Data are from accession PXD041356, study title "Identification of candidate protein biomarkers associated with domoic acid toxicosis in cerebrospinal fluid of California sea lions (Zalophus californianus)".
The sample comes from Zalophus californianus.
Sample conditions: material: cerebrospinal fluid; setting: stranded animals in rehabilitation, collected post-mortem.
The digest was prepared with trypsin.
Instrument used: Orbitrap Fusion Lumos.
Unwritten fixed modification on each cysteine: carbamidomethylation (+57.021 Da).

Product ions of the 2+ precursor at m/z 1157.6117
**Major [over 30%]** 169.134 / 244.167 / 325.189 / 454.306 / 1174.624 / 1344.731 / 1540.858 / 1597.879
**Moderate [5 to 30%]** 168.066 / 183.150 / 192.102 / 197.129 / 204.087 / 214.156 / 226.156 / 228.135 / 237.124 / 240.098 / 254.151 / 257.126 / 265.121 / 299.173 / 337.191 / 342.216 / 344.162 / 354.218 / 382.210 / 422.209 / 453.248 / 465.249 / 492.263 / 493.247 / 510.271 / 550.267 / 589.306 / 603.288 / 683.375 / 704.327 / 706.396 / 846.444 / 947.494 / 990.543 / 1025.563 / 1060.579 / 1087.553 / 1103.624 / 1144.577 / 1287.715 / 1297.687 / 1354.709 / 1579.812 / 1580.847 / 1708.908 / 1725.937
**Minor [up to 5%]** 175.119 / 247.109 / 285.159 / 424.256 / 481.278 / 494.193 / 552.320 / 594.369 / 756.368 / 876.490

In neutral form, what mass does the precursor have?
Take the m/z, subtract 1.00728, multiply what remains by 2, and you get 2313.209 Da.

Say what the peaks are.
y2 +PK 244.167, y4 +PI 454.306, y7 +GGD 683.375, y8 +Y 846.444, y9 +T 947.494, y10 +I 1060.579, y11 +N 1174.624, y12 +I 1287.715, y13 +G 1344.731, y15 +PV 1540.858, y16 +G 1597.879, y17 +Q 1725.937, y20++ +PVQ 1025.563, b2 +YT 265.121, b5 +PVQ 589.306, y2-H2O 226.156, y16-NH3 1580.847, y17-NH3 1708.908, b2-H2O 247.109, b3-H2O 344.162, b7-H2O 756.368, a2 237.124, internal-PV-CO 169.134, internal-PV 197.129, internal-VQ 228.135, internal-GPV 254.151, internal-QQ 257.126, internal-GIN 285.159, internal-PVQ 325.189, internal-QGPV 382.210, internal-PVQQ 453.248, internal-PVQQG 510.271, internal-PVGINI 594.369

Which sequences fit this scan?
YTPVQQGPVGINITYGGDPIPK
ID confidence: near certain